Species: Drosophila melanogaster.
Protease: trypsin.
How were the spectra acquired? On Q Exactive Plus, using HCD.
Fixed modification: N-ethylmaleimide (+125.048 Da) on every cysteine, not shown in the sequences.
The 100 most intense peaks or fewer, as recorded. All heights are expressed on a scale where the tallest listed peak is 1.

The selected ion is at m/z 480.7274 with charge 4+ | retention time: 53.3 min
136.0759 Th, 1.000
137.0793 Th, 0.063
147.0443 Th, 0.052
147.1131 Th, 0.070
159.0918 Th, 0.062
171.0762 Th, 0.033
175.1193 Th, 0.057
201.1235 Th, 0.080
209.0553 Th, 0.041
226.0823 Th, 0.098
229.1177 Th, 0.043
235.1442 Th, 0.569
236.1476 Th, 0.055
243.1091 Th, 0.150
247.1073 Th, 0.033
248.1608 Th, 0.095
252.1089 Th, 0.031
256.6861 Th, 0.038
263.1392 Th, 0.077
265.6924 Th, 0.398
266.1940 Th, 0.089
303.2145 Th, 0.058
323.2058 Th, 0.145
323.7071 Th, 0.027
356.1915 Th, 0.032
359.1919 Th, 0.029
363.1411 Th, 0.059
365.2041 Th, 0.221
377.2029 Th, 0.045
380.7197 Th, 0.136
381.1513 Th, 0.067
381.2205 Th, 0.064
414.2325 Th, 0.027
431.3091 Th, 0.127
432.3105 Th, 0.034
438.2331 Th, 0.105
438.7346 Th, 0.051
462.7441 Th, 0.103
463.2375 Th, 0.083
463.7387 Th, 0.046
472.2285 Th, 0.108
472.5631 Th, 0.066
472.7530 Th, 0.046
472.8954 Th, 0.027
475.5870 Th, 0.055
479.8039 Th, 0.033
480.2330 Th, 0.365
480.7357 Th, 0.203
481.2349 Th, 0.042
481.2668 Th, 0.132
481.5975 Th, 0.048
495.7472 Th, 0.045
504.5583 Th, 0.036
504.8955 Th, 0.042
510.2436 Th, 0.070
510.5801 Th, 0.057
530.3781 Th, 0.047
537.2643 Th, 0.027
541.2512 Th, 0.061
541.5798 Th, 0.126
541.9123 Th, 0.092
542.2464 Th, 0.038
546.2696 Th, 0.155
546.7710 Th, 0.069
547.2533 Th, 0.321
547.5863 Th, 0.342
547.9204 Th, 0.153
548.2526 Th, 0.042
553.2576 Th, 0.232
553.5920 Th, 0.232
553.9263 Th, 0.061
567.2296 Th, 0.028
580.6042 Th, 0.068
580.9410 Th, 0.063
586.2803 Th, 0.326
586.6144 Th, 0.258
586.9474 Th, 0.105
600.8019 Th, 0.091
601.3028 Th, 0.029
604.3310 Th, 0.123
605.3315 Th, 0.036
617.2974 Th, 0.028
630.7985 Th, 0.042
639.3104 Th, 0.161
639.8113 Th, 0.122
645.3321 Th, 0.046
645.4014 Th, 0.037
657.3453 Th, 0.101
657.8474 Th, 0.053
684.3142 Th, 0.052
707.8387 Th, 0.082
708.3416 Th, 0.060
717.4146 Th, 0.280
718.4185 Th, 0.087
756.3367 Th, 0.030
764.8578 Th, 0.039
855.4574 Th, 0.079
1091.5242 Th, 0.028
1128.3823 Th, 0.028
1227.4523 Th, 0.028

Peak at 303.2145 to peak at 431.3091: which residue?
The interval measures 128.0946 and matches lysine (K), residue mass 128.0950.

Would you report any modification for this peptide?
No, none.

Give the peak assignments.
mz,ion
147.11,y1 +K
303.21,y2 +R
431.31,y3 +K
530.38,y4 +V
265.69,y4++
645.40,y5 +D
323.21,y5++
380.72,y6++ +D
438.23,y7++ +D
495.75,y8++ +D
1091.52,y9 +T
546.27,y9++
639.31,y10++ +W
707.84,y11++ +H
472.23,y11+++
764.86,y12++ +N
510.24,y12+++
553.26,y13+++ +E
586.28,y14+++ +V
263.14,b2 +YV
537.26,y9-H2O++
630.80,y10-NH3++
235.14,a2
201.12,internal-VE-CO
229.12,internal-VE
252.11,internal-NH
363.14,internal-ENH-H2O
381.15,internal-ENH
567.23,internal-ENHW
136.08,immonium Y
159.09,immonium W
137.08,immonium Y isotope
236.15,a2 isotope
266.19,y4++ isotope
323.71,y5++ isotope
381.22,y6++ isotope
432.31,y3 isotope
438.73,y7++ isotope
472.56,y11+++ isotope
472.90,y11+++ 2nd isotope
510.58,y12+++ isotope
546.77,y9++ isotope
553.59,y13+++ isotope
553.93,y13+++ 2nd isotope
586.61,y14+++ isotope
586.95,y14+++ 2nd isotope
639.81,y10++ isotope
708.34,y11++ isotope

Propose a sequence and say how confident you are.
YVENHWTDDDDVKRK
Conf.: 0.99

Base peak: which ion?
The ion observed at m/z 136.0759 is immonium Y. It represents the immonium ion of tyrosine.